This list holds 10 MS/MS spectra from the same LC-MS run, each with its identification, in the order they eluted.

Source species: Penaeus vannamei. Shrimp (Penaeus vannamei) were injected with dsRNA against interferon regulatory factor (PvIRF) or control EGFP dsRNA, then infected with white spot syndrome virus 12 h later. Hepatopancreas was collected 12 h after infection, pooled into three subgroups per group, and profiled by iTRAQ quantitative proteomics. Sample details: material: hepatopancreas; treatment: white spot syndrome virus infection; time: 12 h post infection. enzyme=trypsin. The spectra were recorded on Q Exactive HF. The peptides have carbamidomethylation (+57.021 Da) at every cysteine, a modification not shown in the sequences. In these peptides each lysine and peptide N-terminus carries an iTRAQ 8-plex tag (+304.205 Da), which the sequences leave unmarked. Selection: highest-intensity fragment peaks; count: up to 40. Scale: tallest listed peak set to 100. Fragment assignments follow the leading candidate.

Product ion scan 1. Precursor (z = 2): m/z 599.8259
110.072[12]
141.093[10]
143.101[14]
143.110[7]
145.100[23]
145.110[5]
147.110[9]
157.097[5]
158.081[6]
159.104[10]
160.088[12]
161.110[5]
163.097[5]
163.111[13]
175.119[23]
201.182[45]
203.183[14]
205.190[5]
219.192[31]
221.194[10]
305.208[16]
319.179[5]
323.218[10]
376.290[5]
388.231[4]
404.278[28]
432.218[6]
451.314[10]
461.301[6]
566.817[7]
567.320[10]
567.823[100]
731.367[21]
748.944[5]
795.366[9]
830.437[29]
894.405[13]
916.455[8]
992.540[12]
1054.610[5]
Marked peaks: y1 = 175.119 | y7 = 795.366 | b1 = 404.278 | b2 = 461.301 | y4-CH4SO = 432.218 | y7-CH4SO = 731.367 | a1 = 376.290 | precursor-CH4SO^2 = 567.823
Peptide call: VGIESM[Oxidation]SR
Reliability: probable, 90%
Chemical formula: C42[13C]7H87N14[15N]O17S
Precursor mass error: +3.5 ppm
Matched intensity: 35%
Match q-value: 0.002
Source protein: Dolichyl-diphosphooligosaccharide-protein glycosyltransferase subunit TMEM258 (C7M84_000874, A0A423TV77)
Organism: Penaeus vannamei
Observed mass: 1197.637 Da

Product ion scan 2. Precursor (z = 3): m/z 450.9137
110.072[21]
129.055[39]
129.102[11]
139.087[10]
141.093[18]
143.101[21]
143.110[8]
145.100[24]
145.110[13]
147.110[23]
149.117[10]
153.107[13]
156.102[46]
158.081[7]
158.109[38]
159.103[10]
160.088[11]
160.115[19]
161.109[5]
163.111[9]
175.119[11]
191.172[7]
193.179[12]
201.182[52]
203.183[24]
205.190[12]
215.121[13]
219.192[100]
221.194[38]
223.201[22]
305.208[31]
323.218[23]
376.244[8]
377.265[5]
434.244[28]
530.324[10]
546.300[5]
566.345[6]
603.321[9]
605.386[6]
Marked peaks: y1 = 175.119 | y5 = 546.300 | y6 = 603.321
Peptide call: EIGGSGGNSIR
Reliability: probable, 90%
Chemical formula: C48[13C]7H95N18[15N]O20
Precursor mass error: -1.0 ppm
Matched intensity: 3%
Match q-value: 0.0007
Source protein: GH5 family protein GH5E (C7M84_015683, A0A423SQ44)
Organism: Penaeus vannamei
Observed mass: 1349.719 Da

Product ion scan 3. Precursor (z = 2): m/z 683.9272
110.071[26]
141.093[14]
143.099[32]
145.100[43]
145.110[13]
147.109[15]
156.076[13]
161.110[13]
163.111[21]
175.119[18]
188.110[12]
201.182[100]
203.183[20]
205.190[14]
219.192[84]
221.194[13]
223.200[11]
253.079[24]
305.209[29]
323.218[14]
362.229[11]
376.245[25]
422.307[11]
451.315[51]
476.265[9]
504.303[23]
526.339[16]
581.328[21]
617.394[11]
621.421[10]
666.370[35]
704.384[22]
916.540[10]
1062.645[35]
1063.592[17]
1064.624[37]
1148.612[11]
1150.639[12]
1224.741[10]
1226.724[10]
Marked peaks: y1 = 451.315 | y3 = 621.421 | b1 = 376.245 | b2 = 504.303 | b3 = 617.394 | b6 = 916.540 | tag ion = 305.209
Peptide call: AQIEGIK
Reliability: probable, 90%
Chemical formula: C47[13C]14H107N15[15N]2O17
Precursor mass error: -3.1 ppm
Matched intensity: 17%
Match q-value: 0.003
Observed mass: 1365.840 Da

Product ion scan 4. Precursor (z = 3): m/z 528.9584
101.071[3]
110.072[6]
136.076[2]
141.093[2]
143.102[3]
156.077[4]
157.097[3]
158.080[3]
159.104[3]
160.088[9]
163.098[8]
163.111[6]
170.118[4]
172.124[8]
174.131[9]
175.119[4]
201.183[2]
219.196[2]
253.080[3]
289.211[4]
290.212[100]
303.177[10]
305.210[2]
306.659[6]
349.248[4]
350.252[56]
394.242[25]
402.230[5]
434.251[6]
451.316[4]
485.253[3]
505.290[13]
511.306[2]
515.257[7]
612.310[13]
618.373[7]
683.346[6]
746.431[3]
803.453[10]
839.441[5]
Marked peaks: y1 = 175.119 | y3 = 303.177 | y5 = 515.257 | y6 = 612.310 | y6^2 = 306.659 | y7 = 683.346 | y9 = 839.441 | b1 = 434.251 | b2 = 505.290 | b3 = 618.373 | b4 = 746.431 | b5 = 803.453 | imm Q = 101.071 | tag ion = 305.210
Peptide call: EALQGVAPPDGAR
Reliability: confident, 99%
Chemical formula: C61[13C]7H113N20[15N]O22
Precursor mass error: -2.6 ppm
Matched intensity: 25%
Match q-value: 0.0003
Source protein: Angiotensin-converting enzyme (C7M84_002895, A0A3R7PPB7)
Organism: Penaeus vannamei
Observed mass: 1583.853 Da

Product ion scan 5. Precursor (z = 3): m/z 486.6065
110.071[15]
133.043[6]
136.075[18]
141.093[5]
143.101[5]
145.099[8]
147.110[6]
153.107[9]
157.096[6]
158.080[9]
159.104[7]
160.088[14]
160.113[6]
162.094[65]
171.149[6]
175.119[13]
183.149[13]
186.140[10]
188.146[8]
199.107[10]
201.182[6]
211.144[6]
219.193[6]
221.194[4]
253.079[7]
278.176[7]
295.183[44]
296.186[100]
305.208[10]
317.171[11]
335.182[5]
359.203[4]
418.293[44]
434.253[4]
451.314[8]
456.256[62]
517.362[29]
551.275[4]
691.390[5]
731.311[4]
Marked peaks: y1 = 175.119 | y3 = 359.203 | y4 = 456.256 | y6 = 731.311 | b1 = 418.293 | b2 = 517.362 | imm C(cam) = 133.043
Peptide call: LVPLCDPPSR
Reliability: confident, 99%
Chemical formula: C57[13C]7H108N17[15N]O18S
Precursor mass error: -2.6 ppm
Matched intensity: 27%
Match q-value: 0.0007
Observed mass: 1456.798 Da

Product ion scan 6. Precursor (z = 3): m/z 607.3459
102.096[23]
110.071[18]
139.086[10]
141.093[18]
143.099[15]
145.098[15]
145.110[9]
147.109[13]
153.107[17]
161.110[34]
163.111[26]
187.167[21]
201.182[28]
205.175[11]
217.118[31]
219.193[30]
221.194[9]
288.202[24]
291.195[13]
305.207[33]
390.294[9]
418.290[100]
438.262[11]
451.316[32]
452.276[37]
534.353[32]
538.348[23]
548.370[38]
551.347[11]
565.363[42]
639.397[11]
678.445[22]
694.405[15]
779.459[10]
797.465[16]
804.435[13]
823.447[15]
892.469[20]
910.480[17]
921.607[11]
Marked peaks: y1 = 451.316 | y2 = 538.348 | y3 = 639.397 | y5 = 797.465 | b1 = 452.276 | b2 = 565.363 | b3 = 694.405 | b4 = 823.447 | b5 = 910.480 | y5-H2O = 779.459 | b5-H2O = 892.469
Peptide call: FIEESIGTTSK
Reliability: confident, 99%
Chemical formula: C67[13C]14H134N18[15N]2O26
Precursor mass error: -1.6 ppm
Matched intensity: 27%
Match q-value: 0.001
Source protein: Major facilitator superfamily (MFS) profile domain-containing protein (C7M84_020051, A0A423SD31)
Organism: Penaeus vannamei
Observed mass: 1819.016 Da

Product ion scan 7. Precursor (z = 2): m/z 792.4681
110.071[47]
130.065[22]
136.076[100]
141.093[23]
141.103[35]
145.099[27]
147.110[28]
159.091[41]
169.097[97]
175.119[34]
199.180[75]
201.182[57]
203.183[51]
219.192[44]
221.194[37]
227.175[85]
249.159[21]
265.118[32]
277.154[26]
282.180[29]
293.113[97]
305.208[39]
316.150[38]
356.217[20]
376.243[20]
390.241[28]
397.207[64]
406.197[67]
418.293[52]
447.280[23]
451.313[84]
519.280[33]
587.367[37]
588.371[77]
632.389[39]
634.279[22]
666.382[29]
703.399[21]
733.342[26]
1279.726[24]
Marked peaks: y1 = 451.313 | b1 = 418.293 | b3 = 632.389
Peptide call: LVDIICDK
Reliability: probable, 90%
Chemical formula: C56[13C]14H122N16[15N]2O20S
Precursor mass error: +0.2 ppm
Matched intensity: 10%
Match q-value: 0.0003
Source protein: Ras-related protein Rab-3 (C7M84_018066, A0A3R7LV91)
Organism: Penaeus vannamei
Observed mass: 1582.922 Da

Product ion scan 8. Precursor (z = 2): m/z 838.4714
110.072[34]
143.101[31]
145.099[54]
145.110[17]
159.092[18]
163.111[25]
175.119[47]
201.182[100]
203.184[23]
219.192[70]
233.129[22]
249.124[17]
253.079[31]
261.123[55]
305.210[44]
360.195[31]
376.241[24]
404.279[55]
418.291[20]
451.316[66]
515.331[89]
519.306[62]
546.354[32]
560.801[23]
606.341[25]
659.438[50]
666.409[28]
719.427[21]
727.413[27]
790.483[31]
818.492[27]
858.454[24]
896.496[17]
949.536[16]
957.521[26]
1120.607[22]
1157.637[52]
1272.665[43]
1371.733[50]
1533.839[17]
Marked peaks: y1 = 175.119 | y4 = 515.331 | y6 = 727.413 | y7 = 858.454 | y8 = 957.521 | y10 = 1157.637 | y11 = 1272.665 | b1 = 404.279 | b2 = 519.306 | b3 = 606.341 | b4 = 719.427 | b5 = 818.492 | b6 = 949.536
Peptide call: VDSIVMPDLNLR
Reliability: confident, 99%
Chemical formula: C66[13C]7H126N19[15N]O22S
Precursor mass error: +0.1 ppm
Matched intensity: 35%
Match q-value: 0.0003
Source protein: Ankyrin repeat and FYVE domain-containing protein 1 (C7M84_020834, A0A423SAZ8)
Organism: Penaeus vannamei
Observed mass: 1674.928 Da

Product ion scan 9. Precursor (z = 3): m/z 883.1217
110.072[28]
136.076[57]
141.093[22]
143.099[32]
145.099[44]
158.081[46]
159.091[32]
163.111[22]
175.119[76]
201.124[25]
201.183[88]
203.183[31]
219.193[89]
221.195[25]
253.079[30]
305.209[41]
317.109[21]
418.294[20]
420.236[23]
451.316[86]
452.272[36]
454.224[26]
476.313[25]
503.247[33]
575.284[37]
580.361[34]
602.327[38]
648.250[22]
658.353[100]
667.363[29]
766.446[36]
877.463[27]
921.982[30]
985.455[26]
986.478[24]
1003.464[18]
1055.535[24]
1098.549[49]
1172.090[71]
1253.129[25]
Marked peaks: y1 = 175.119 | y5 = 602.327 | y11^2 = 658.353 | y16^2 = 921.982 | y19^2 = 1098.549 | b6^2 = 503.247 | imm H = 110.072
Peptide call: FSHEAEVLDSLIREDENLAR
Reliability: probable, 90%
Chemical formula: C107[13C]7H183N32[15N]O39
Precursor mass error: -4.7 ppm
Matched intensity: 23%
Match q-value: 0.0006
Source protein: Smr domain-containing protein (C7M84_009522, A0A423T6H9)
Organism: Penaeus vannamei
Observed mass: 2646.343 Da

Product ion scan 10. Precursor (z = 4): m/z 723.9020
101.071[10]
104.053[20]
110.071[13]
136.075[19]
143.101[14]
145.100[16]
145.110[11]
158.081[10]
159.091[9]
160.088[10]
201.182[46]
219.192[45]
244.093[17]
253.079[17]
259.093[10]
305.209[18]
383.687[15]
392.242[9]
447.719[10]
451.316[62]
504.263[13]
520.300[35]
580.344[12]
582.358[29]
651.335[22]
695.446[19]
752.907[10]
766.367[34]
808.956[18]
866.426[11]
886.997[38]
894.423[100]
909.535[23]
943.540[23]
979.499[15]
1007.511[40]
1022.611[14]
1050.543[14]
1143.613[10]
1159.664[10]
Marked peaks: y1 = 451.316 | y2 = 582.358 | y3 = 695.446 | y5 = 909.535 | y6 = 1022.611 | y7 = 1159.664 | y7^2 = 580.344 | y11^2 = 808.956 | y13^2 = 886.997 | y14^2 = 943.540 | b1 = 392.242 | b2 = 520.300 | b3 = 651.335 | b4 = 766.367 | b5 = 894.423 | b6 = 1007.511 | a5 = 866.426 | internal DQ = 244.093 | imm Q = 101.071 | imm M = 104.053 | imm H = 110.071 | tag ion = 305.209
Peptide call: SQMDQIIGVLDQTHLDVLMK
Reliability: confident, 99%
Chemical formula: C112[13C]14H214N32[15N]2O38S2
Precursor mass error: +2.7 ppm
Matched intensity: 67%
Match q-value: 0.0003
Source protein: Actin-related protein 2/3 complex subunit 5 (C7M84_020471, A0A423SBZ4)
Organism: Penaeus vannamei
Observed mass: 2891.579 Da